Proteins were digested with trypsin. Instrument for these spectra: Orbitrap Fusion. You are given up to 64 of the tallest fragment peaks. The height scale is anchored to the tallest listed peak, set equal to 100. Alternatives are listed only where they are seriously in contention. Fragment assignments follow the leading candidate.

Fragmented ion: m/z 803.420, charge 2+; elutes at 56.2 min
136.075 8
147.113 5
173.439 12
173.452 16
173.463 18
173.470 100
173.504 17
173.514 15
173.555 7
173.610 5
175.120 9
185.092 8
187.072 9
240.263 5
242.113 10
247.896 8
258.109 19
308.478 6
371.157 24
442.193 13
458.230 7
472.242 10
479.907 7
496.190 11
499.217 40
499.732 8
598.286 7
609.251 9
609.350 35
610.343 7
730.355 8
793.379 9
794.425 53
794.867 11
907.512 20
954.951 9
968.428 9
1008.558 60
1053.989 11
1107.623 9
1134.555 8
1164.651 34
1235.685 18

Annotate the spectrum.
175.120 y1
185.092 b2
187.072 internal-GE
242.113 b3
258.109 internal-AGE
371.157 b4
442.193 b5
499.217 b6
598.286 b7
609.350 y5
794.425 y7
907.512 y8
1008.558 y9
1107.623 y10
1164.651 y11
1235.685 y12

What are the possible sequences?
(+42.01)-AAGEAGVTLGQPHLSR (99%)

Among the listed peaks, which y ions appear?
y1, y5, y7, y8, y9, y10, y11 and y12.

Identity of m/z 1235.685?
The peak at m/z 1235.685 belongs to y12, i.e. the last 12 residues (AGVTLGQPHLSR), charge 1+.